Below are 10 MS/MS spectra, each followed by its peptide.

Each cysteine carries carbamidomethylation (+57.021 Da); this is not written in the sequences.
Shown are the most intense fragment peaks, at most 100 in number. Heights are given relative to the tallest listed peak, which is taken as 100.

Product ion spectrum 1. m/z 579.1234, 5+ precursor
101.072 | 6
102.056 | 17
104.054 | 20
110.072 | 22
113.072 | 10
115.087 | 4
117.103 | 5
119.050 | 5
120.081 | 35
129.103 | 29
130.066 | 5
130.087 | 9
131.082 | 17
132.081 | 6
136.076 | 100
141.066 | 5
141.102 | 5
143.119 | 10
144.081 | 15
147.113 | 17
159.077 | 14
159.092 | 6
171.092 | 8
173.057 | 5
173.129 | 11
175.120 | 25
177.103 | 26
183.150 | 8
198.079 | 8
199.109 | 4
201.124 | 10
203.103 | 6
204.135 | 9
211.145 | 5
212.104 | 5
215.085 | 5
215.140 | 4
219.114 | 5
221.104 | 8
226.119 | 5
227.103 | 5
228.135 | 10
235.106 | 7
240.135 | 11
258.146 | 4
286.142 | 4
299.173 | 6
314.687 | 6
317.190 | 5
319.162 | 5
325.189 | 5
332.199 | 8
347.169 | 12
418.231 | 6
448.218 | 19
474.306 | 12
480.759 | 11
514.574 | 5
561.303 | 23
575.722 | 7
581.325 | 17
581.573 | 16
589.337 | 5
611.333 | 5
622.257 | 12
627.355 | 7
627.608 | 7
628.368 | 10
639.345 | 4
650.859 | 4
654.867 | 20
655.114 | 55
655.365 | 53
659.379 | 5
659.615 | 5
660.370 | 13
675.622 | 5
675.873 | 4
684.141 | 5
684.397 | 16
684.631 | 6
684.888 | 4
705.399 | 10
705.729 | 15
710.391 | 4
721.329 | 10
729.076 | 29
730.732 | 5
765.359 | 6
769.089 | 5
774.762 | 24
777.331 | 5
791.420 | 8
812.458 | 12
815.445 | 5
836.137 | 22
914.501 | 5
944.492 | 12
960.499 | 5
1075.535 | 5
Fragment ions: 101.072 imm(Q); 110.072 imm(H); 131.082 a2; 141.066 b2-H2O; 159.077 b2; 175.120 y1; 240.135 b3-H2O; 258.146 b3; 299.173 internal-VQA; 474.306 y4; 575.722 parent-NH3 5+; 589.337 y5; 705.399 y20 3+; 705.729 y20 3+ M+1; 729.076 y21 3+; 730.732 b22 3+; 774.762 y22 3+; 812.458 y23 3+; 836.137 y24 3+
Match: GTVQALHATGARVVAVSRTQADLDSLVR - 90%
Chemical formula: C122H211N41O40; Calculated monoisotopic mass: 2890.5737 Da

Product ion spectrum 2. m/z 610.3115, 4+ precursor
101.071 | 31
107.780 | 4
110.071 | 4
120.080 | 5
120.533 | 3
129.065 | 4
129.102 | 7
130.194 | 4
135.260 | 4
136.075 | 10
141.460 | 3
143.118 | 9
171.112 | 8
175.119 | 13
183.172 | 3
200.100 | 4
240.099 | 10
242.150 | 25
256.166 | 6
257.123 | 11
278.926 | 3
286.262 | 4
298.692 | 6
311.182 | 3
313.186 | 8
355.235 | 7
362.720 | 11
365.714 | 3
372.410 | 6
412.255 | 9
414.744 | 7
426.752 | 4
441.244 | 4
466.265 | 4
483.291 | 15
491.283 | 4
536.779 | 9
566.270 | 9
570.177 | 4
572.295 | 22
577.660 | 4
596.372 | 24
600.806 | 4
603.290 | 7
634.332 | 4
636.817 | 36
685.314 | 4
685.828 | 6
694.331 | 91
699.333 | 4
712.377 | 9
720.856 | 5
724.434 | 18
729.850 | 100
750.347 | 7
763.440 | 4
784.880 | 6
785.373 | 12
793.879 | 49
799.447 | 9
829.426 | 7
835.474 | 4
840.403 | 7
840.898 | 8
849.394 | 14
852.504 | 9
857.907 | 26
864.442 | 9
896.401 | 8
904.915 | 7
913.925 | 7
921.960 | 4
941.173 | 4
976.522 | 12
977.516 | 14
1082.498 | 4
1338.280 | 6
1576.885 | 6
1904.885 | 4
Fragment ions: 101.071 imm(Q); 143.118 a1; 171.112 b1; 175.119 y1; 242.150 b4 2+; 257.123 internal-QQ; 298.692 b5 2+; 313.186 internal-IQA; 362.720 b6 2+; 412.255 b3; 414.744 y7 2+; 426.752 b7 2+; 441.244 internal-QALQ; 466.265 b4-NH3; 483.291 b4; 536.779 y9 2+; 572.295 y10 2+; 596.372 b5; 636.817 y11 2+; 694.331 y12 2+; 724.434 b6; 729.850 y13 2+; 784.880 y14-H2O 2+; 785.373 y14-NH3 2+; 793.879 y14 2+; 835.474 b7-NH3; 849.394 y15-NH3 2+; 857.907 y15 2+
Match: [Acetyl]-KIQALQQQADEAEDRAQGLQR - 99%
Chemical formula: C100H168N34O37; Calculated monoisotopic mass: 2437.2310 Da

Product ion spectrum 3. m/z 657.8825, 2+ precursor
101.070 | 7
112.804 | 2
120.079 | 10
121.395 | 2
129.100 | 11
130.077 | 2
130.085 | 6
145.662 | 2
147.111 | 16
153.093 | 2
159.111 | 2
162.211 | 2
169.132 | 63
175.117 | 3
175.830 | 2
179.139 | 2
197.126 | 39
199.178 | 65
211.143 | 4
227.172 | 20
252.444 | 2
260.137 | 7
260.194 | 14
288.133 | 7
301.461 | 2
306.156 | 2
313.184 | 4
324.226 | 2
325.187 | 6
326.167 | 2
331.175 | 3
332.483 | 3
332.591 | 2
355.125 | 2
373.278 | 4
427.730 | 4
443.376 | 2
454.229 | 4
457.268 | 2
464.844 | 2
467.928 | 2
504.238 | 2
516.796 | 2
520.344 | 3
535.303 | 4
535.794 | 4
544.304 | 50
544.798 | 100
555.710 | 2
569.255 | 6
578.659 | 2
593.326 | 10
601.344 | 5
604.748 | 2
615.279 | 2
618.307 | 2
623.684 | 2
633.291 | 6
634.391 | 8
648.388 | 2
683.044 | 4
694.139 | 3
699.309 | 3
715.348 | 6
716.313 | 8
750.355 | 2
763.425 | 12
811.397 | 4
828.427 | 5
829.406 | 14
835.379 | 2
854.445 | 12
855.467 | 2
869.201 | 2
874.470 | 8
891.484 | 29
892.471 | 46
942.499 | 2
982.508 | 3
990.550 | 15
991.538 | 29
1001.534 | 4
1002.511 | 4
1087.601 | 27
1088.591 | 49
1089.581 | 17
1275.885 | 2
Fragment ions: 120.079 imm(F); 129.100 y1-H2O; 130.085 y1-NH3; 147.111 y1; 169.132 internal-PV-CO; 197.126 internal-PV; 199.178 a2; 211.143 internal-LP; 227.172 b2; 260.194 y2; 324.226 b3; 326.167 internal-PVQ[Deamidated]; 373.278 y3; 504.238 internal-ENFL; 520.344 y4; 535.303 b5-NH3; 535.794 y9-H2O 2+; 544.798 y9 2+; 569.255 internal-PVQ[Deamidated]EN; 601.344 y10 2+; 634.391 y5; 763.425 y6; 874.470 y7-H2O; 892.471 y7; 991.538 y8; 1088.591 y9
Match: LLPVQ[Deamidated]ENFLLK - 99%
Chemical formula: C63H103N13O17; Calculated monoisotopic mass: 1313.7595 Da

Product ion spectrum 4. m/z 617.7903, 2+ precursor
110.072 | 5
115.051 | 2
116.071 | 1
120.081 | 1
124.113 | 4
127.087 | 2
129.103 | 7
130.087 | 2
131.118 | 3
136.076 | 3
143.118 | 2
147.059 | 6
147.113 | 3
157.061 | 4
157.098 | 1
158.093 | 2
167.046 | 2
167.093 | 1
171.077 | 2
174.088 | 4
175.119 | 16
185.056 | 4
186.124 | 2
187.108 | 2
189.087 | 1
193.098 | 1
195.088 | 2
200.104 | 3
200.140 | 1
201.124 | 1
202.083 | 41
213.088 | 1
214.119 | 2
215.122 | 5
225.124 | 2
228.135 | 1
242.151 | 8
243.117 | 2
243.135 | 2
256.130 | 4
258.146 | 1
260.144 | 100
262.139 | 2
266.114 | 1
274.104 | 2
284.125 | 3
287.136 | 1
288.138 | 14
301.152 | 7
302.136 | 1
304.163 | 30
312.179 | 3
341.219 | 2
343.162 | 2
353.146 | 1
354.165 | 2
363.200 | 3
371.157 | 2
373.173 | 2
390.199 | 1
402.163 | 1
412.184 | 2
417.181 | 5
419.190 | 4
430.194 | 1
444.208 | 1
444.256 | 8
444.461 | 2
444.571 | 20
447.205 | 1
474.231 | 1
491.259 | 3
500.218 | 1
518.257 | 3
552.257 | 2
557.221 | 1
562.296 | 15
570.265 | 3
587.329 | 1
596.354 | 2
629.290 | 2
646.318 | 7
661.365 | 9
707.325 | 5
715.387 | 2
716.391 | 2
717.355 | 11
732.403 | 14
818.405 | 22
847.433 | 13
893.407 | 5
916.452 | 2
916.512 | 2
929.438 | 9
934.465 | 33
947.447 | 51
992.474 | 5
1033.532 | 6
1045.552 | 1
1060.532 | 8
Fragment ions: 147.059 a1; 158.093 y1-NH3; 175.119 y1; 200.104 internal-AQ; 200.140 internal-QV-CO; 225.124 internal-IE-H2O; 228.135 internal-QV; 243.135 internal-IE; 260.144 a2; 284.125 internal-ETA-H2O; 287.136 y2-NH3; 288.138 b2; 301.152 internal-TAQ; 302.136 internal-ETA; 304.163 y2; 343.162 internal-QVD; 402.163 y3-NH3; 417.181 b3; 419.190 y3; 430.194 internal-ETAQ; 474.231 y8 2+; 500.218 b4-H2O; 518.257 y4; 629.290 y5-NH3; 646.318 y5; 717.355 y6; 818.405 y7; 929.438 y8-H2O; 947.447 y8; 1060.532 y9
Match: [Carbamyl]-MIETAQVDER - 99%
Chemical formula: C49H83N15O20S; Calculated monoisotopic mass: 1233.5660 Da

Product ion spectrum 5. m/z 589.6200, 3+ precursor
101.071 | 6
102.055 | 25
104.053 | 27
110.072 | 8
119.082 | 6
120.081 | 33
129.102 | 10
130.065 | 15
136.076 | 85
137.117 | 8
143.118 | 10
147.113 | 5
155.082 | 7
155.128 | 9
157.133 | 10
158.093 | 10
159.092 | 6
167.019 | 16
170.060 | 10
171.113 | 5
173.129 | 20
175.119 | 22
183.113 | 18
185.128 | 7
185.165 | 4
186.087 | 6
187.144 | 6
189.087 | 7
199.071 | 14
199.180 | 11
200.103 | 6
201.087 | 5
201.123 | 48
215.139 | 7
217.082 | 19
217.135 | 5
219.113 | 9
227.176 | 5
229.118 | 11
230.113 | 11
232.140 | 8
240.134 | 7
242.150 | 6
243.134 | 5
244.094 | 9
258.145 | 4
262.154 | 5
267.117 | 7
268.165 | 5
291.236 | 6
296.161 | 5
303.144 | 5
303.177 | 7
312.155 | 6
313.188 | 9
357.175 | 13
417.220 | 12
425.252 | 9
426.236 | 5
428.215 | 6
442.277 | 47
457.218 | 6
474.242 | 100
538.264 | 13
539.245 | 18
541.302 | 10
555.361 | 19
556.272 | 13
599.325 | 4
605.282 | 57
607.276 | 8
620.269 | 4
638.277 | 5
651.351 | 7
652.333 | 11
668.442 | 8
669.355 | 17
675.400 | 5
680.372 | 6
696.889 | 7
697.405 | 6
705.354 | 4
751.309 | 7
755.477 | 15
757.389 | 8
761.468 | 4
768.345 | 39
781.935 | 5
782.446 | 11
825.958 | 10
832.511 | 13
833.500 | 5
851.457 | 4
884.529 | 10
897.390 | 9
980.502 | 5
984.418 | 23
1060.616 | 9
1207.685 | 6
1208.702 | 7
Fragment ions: 101.071 a1; 102.055 imm(E); 104.053 imm(M); 136.076 imm(Y); 157.133 internal-AL-CO; 158.093 y1-NH3; 173.129 internal-LS-CO; 175.119 y1; 183.113 internal-LS-H2O; 185.128 internal-AL; 186.087 internal-NA; 189.087 internal-SE-CO; 199.071 internal-SE-H2O; 199.180 internal-LL-CO; 200.103 b2; 201.123 internal-LS; 217.082 internal-SE; 227.176 internal-LL; 229.118 internal-DL; 232.140 y2; 242.150 internal-LQ; 244.094 internal-QD; 296.161 b3-NH3; 303.144 y6 2+; 303.177 y3; 313.188 b3; 357.175 internal-LQD; 417.220 y4; 428.215 internal-ALQD; 457.218 y5-NH3; 474.242 y5; 538.264 b5-H2O; 539.245 b5-NH3; 556.272 b5; 605.282 y6; 651.351 b6-H2O; 652.333 b6-NH3; 669.355 b6; 768.345 y7; 782.446 b7; 851.457 b8-H2O; 897.390 y8; 980.502 b9-H2O; 984.418 y9
Match: QALQDLLSEYMGNAGR picked at isotope +1 - 90%
Chemical formula: C74H120N22O26S; Calculated monoisotopic mass: 1764.8465 Da

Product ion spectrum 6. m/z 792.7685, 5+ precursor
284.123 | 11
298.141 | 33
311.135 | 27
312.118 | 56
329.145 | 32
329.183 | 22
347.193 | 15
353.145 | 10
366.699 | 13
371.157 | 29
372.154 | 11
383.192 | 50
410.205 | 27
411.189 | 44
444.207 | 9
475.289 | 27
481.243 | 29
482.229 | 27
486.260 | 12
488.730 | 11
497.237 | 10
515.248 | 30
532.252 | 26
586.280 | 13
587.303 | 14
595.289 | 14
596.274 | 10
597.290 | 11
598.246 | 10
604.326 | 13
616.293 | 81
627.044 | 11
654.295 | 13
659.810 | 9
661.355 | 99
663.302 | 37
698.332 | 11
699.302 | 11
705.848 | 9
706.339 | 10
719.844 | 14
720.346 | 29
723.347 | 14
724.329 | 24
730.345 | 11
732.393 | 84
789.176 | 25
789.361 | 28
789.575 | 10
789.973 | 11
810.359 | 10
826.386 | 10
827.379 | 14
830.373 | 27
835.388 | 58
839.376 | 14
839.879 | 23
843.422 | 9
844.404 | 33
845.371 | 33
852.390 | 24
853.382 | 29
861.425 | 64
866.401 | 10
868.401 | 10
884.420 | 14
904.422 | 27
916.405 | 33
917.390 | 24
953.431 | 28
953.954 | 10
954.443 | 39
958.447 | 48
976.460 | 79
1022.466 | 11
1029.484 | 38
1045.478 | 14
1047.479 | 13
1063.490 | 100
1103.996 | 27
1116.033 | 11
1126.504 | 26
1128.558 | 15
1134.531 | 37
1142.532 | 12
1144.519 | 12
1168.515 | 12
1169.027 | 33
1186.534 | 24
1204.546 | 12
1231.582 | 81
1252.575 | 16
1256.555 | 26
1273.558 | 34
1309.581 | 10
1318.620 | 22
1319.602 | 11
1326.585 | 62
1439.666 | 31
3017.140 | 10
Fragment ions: 298.141 internal-PAE; 311.135 b3-H2O; 312.118 b3-NH3; 329.145 b3; 329.183 y3-H2O; 347.193 y3; 366.699 y7 2+; 371.157 internal-PASD; 372.154 internal-NQE; 410.205 b4-H2O; 411.189 b4-NH3; 444.207 internal-GEKE; 475.289 y4; 481.243 b5-H2O; 482.229 b5-NH3; 486.260 internal-KEDL; 488.730 y9 2+; 532.252 y10 2+; 587.303 y5-NH3; 595.289 b6-H2O; 596.274 b6-NH3; 598.246 internal-PAENGE; 604.326 y5; 616.293 y12 2+; 659.810 y13 2+; 661.355 y6; 663.302 b12-H2O 2+; 698.332 y20 3+; 719.844 b13-H2O 2+; 720.346 b13-NH3 2+; 723.347 b7-H2O; 724.329 y14 2+; 732.393 y7; 789.176 parent-H2O 5+; 789.361 parent-NH3 5+; 830.373 y16-H2O 2+; 835.388 y24 3+; 839.376 y16 2+; 839.879 y16 2+ M+1; 843.422 y8-H2O; 844.404 y8-NH3; 852.390 b8-H2O; 853.382 b8-NH3; 861.425 y8; 868.401 b16-H2O 2+; 953.431 b9-H2O; 953.954 y18 2+; 954.443 y27 3+; 958.447 y9-H2O; 976.460 y9; 1045.478 y10-H2O; 1063.490 y10; 1103.996 y21 2+; 1134.531 y11; 1168.515 y22 2+; 1231.582 y12; 1252.575 y24 2+; 1318.620 y13; 1326.585 b12-NH3; 1439.666 b13-NH3
Match: QAEVANQETKEDLPAENGETKTEESPASDEAGEKEAK - 99%
Chemical formula: C161H259N45O71; Calculated monoisotopic mass: 3958.8040 Da

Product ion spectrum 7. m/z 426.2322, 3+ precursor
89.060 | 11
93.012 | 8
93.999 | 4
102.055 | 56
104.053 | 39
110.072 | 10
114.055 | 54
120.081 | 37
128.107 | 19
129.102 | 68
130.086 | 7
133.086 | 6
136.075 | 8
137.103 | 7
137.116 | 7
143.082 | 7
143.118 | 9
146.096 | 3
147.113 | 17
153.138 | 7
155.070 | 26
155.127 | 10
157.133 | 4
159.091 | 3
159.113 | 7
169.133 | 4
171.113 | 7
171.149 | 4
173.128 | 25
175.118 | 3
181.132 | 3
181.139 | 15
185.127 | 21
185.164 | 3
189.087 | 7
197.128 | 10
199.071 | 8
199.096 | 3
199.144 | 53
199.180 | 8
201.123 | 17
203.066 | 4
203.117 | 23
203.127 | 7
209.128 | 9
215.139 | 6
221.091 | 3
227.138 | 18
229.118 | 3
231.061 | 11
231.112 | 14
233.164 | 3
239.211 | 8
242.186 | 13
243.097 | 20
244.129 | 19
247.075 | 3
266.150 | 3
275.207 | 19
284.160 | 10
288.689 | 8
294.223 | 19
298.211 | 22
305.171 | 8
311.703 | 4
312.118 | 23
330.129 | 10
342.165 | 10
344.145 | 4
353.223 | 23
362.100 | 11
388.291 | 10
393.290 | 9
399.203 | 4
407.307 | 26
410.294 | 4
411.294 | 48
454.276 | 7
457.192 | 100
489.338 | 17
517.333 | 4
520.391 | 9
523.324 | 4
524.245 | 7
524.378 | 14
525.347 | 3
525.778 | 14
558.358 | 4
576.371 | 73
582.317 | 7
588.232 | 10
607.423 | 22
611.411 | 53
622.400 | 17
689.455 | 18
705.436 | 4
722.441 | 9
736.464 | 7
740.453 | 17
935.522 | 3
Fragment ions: 104.053 imm(M); 114.055 b1; 129.102 y1-H2O; 130.086 y1-NH3; 147.113 y1; 199.144 a2; 209.128 b2-H2O; 227.138 b2; 275.207 y2; 288.689 y5 2+; 342.165 b3; 344.145 internal-LDD; 362.100 internal-DDM; 388.291 y3; 457.192 b4; 489.338 y4; 525.778 y9 2+; 558.358 y5-H2O; 576.371 y5; 582.317 y10 2+; 588.232 b5; 689.455 y6; 935.522 y8
Match: [Acetyl]-ALDDMISTLKK - 99%
Chemical formula: C55H97N13O19S; Calculated monoisotopic mass: 1275.6744 Da

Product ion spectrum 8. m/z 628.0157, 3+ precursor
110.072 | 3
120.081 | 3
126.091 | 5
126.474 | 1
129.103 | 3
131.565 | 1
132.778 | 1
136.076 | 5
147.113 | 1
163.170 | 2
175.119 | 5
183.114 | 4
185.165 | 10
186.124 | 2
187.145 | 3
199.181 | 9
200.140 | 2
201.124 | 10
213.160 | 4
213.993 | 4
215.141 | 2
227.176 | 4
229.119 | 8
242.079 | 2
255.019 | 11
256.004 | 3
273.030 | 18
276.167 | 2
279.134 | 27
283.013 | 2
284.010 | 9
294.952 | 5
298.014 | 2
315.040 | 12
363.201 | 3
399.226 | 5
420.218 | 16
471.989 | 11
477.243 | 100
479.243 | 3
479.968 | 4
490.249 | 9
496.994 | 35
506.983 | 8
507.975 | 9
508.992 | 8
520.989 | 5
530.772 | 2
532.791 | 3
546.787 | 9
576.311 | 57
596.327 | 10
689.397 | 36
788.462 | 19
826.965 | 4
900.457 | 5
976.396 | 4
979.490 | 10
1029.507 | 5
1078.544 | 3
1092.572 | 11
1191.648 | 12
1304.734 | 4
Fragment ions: 110.072 imm(H); 175.119 y1; 185.165 internal-IV-CO; 200.140 internal-KA; 201.124 internal-DI-CO; 213.160 internal-IV; 229.119 internal-DI; 276.167 y2; 363.201 y3; 420.218 y4; 477.243 y5; 576.311 y6; 689.397 y7; 788.462 y8
Match: [Acetyl]-MDKAKIHDIVLVGGSTR - 99%
Chemical formula: C81H140N24O25S; Calculated monoisotopic mass: 1881.0142 Da

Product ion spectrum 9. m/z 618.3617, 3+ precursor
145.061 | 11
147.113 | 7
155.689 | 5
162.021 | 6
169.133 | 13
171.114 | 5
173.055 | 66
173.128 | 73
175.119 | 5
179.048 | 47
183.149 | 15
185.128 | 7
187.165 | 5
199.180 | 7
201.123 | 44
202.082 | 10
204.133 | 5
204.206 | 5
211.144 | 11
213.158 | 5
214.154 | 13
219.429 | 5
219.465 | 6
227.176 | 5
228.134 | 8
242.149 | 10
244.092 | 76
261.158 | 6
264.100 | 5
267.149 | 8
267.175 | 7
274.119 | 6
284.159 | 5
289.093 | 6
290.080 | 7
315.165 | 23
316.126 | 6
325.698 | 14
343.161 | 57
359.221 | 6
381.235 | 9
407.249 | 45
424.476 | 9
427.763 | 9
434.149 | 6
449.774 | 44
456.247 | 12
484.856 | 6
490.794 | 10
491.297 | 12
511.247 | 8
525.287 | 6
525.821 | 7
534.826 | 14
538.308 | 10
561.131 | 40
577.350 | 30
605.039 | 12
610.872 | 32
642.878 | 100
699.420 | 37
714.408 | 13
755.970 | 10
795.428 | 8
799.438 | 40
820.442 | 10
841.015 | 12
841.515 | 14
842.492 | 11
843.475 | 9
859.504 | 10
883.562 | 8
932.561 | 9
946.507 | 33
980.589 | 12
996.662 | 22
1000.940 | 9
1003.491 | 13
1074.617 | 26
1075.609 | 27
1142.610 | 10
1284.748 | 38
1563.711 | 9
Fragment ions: 145.061 a1; 147.113 y1; 173.055 b1; 204.133 y2; 244.092 b2; 315.165 a3; 343.161 b3; 456.247 b4; 642.878 y11 2+; 699.420 y12 2+; 755.970 y13 2+; 799.438 y7; 841.015 y15 2+; 841.515 y15 2+ M+1; 946.507 y8; 1074.617 y9; 1284.748 y11
Match: [Carbamyl]-EAVILPIKFPHLFTGK - 99%
Chemical formula: C90H141N21O21; Calculated monoisotopic mass: 1852.0611 Da

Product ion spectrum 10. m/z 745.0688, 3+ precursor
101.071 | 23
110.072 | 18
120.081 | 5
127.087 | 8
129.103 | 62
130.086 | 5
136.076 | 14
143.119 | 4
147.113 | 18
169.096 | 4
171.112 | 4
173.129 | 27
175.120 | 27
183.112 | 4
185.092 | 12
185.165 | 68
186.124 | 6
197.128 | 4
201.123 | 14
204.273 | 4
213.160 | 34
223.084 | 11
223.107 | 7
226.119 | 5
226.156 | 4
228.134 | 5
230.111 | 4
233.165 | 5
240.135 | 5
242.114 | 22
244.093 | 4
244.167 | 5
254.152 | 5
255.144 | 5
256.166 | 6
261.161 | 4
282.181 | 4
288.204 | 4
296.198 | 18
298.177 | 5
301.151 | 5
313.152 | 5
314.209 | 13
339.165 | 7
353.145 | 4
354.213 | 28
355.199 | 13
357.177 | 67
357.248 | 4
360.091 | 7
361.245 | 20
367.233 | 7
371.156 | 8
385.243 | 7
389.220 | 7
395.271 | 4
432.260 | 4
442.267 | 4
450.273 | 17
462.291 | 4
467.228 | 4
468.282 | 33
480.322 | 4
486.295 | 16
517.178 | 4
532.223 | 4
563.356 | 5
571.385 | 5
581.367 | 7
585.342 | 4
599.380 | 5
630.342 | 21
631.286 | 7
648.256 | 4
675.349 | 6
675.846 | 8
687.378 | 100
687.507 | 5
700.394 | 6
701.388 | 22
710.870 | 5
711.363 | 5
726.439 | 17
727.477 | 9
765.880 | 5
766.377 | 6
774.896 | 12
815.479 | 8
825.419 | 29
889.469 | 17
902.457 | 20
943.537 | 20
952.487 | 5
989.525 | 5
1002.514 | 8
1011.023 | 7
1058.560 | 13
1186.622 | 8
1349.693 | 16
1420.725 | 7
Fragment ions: 101.071 imm(Q); 129.103 a1; 136.076 imm(Y); 175.120 y1; 256.166 b2; 288.204 y2; 301.151 internal-TQA; 354.213 internal-QKP; 432.260 y4; 675.349 y12 2+; 675.846 y12 2+ M+1; 687.378 y7; 710.870 y13 2+; 766.377 y14-NH3 2+; 774.896 y14 2+; 815.479 y8; 825.419 y15 2+; 889.469 y16 2+; 943.537 y9; 989.525 y18 2+; 1058.560 y10; 1186.622 y11; 1349.693 y12; 1420.725 y13
Match: [Carbamyl]-IVTVKTQAYQDQKPGTSGLR - 95%; else IVTVK[Carbamyl]TQAYQDQKPGTSGLR - 5%
Chemical formula: C96H161N29O32; Calculated monoisotopic mass: 2232.1862 Da

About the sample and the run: organism=Homo sapiens. Proteolysis was carried out with trypsin. Fragmentation: HCD.